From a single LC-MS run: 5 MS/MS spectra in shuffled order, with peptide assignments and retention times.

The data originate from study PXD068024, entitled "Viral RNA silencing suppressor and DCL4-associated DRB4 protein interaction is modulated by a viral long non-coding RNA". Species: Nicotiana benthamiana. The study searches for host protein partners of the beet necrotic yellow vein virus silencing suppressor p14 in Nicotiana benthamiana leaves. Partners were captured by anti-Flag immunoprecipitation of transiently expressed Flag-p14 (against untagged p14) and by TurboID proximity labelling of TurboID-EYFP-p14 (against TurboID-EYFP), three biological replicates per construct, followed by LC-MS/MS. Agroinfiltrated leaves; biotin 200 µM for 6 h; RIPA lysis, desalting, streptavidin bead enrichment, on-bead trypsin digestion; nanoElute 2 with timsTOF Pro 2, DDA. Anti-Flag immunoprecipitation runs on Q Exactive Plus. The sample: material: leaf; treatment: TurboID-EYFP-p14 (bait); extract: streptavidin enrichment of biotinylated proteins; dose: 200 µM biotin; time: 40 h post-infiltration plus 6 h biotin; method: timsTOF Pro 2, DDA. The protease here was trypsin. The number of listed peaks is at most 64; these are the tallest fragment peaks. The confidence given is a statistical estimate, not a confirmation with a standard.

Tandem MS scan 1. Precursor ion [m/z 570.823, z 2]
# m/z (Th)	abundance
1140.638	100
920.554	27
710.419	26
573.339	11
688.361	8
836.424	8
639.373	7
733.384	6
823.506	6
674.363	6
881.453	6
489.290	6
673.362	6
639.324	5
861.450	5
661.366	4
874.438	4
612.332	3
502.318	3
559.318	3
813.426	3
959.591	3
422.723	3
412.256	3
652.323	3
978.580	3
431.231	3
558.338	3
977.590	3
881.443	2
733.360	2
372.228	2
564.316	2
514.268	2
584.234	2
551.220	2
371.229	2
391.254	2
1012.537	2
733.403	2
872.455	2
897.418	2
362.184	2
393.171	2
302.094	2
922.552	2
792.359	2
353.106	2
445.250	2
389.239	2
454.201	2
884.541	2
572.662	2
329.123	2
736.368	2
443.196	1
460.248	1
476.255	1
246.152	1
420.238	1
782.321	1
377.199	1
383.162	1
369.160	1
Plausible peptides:
1. YGPIAHIELK (99%)
Marked peaks: 389.239 [y3] | 502.318 [y4] | 639.373 [y5] | 710.419 [y6] | 823.506 [y7] | 412.256 [y7^2+] | 920.554 [y8] | 977.590 [y9] | 489.290 [y9^2+] | 431.231 [b4] | 639.324 [b6] | 881.453 [b8] | 371.229 [y3-18] | 1140.638 [prec] | 661.366 [internal PIAHIE]
Eluted at 21.5 min

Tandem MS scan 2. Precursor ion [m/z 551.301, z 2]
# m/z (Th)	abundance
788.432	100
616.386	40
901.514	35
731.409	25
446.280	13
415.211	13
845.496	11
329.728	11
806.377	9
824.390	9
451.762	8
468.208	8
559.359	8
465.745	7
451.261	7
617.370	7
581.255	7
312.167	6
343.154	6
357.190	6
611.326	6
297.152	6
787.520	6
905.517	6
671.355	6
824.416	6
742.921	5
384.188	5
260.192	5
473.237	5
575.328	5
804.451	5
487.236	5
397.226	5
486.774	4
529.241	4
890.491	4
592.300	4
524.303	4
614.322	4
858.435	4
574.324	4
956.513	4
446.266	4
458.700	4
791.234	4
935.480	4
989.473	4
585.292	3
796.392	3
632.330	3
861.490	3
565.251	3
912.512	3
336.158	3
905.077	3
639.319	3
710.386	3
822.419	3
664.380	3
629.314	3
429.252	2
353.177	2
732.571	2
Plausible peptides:
1. EALGDGIWLK (99%)
Marked peaks: 260.192 [y2] | 446.280 [y3] | 559.359 [y4] | 616.386 [y5] | 731.409 [y6] | 788.432 [y7] | 901.514 [y8] | 451.261 [y8^2+] | 486.774 [y9^2+] | 429.252 [y3-17] | 353.177 [b4-18] | 468.208 [b5-18] | 824.390 [b8-18] | 357.190 [internal GIW]
Eluted at 32.3 min

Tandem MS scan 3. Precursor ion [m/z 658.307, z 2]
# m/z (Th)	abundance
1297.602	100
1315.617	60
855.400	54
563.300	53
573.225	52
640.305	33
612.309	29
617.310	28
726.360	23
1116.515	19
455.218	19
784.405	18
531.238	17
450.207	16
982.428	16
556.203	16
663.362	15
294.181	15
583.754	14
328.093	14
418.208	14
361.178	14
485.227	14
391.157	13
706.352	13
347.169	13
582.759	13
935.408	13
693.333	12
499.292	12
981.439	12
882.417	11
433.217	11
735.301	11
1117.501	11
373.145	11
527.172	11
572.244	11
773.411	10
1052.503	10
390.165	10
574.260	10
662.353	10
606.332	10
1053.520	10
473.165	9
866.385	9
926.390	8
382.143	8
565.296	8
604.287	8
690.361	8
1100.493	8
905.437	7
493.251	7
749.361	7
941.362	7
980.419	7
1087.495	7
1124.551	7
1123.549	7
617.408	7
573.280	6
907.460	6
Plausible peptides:
1. QAFNEYLM(ox)QR (99%)
Marked peaks: 450.207 [y3] | 563.300 [y4] | 726.360 [y5] | 855.400 [y6] | 485.227 [y7^2+] | 1116.515 [y8] | 347.169 [b3] | 1123.549 [y9-64] | 572.244 [b5-18] | 573.225 [b5-17] | 735.301 [b6-18] | 1315.617 [prec] | 1124.551 [y9-64 iso1]
Eluted at 19.0 min

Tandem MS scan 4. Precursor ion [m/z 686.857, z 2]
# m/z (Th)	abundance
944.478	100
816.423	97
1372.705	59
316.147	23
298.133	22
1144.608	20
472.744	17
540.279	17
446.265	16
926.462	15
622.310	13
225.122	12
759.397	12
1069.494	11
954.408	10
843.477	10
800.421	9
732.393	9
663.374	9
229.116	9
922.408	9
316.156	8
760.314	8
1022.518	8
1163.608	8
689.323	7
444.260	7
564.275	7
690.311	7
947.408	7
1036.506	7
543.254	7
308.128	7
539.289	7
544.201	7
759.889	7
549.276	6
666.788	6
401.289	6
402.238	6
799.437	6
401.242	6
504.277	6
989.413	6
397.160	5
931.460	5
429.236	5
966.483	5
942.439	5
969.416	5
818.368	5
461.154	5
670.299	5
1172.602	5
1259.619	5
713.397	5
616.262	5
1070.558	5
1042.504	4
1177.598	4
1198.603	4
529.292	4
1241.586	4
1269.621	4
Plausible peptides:
1. LDSIQGDDQLIR (99%)
Marked peaks: 401.289 [y3] | 759.397 [y6] | 816.423 [y7] | 944.478 [y8] | 472.744 [y8^2+] | 529.292 [y9^2+] | 1144.608 [y10] | 1259.619 [y11] | 229.116 [b2] | 316.147 [b3] | 429.236 [b4] | 1198.603 [b11] | 926.462 [y8-18] | 539.289 [b5-18] | 954.408 [b9-18] | 401.242 [a4] | 1372.705 [prec]
Eluted at 21.3 min

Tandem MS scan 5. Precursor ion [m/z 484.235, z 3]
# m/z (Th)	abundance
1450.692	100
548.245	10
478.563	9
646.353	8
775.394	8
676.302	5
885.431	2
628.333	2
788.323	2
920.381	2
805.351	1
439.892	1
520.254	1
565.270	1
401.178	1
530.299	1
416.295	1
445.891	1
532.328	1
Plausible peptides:
1. DREFQEDDLRK (99%)
Marked peaks: 416.295 [y3] | 646.353 [y5] | 775.394 [y6] | 445.891 [y10^3+] | 401.178 [b3] | 548.245 [b4] | 676.302 [b5] | 805.351 [b6] | 920.381 [b7] | 628.333 [y5-18] | 885.431 [y7-18] | 788.323 [b6-17] | 520.254 [a4] | 478.563 [prec-17^3+] | 1450.692 [prec]
Eluted at 9.5 min